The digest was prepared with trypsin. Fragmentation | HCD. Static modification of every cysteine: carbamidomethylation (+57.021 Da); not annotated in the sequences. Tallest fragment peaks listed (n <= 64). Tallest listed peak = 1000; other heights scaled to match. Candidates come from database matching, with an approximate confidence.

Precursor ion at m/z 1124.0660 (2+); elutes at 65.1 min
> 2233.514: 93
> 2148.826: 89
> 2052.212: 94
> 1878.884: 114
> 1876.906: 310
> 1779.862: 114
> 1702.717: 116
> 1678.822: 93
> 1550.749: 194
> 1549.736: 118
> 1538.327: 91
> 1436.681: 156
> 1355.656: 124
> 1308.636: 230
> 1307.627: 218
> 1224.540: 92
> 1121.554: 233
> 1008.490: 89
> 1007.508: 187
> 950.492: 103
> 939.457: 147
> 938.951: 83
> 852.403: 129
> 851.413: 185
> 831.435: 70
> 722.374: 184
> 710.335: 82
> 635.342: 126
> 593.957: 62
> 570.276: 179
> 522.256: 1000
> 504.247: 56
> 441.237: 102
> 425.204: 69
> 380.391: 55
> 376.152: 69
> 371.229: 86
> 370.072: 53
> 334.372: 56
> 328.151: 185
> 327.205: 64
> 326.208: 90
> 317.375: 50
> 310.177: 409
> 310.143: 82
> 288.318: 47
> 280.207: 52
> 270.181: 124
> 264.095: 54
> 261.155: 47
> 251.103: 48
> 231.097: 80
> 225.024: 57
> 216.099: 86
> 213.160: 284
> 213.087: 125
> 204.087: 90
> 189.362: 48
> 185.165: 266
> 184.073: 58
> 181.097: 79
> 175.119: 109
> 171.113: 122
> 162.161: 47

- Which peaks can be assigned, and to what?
  310.177 y2, 425.204 y3, 522.256 y4, 635.342 y5, 722.374 y6, 851.413 y7, 950.492 y8, 1007.508 y9, 1121.554 y10, 1307.627 y11, 1436.681 y12, 1549.736 y13, 1678.822 y14, 1779.862 y15, 1876.906 y16, 938.951 y16²⁺, 213.160 b2, 270.181 b3, 371.229 b4, 504.247 y4-H2O, 710.335 y12-NH3²⁺, 185.165 a2, 171.113 int(LG), 213.087 int(PD), 231.097 int(TE), 310.143 int(PTE-H2O), 328.151 int(PTE), 376.152 int(PDY), 441.237 int(PTEL), 570.276 int(PTELE), 939.457 y16²⁺ iso1, 1308.636 y11 iso1, 1550.749 y13 iso1

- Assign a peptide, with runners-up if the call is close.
  VLGTPTELEWNGVESLPDYK
Chance of being right: 99%
Other possibilities: none in contention

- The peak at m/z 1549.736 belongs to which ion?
  The peak at m/z 1549.736 is assigned to y13, which represents the last 13 residues (LEWNGVESLPDYK), charge 1+.

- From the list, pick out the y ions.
  y2, y3, y4, y5, y6, y7, y8, y9, y10, y11, y12, y13, y14, y15 and y16.

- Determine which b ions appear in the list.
  b2, b3 and b4.

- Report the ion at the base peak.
  m/z 522.256 = y4; the last 4 residues (PDYK), charge 1+.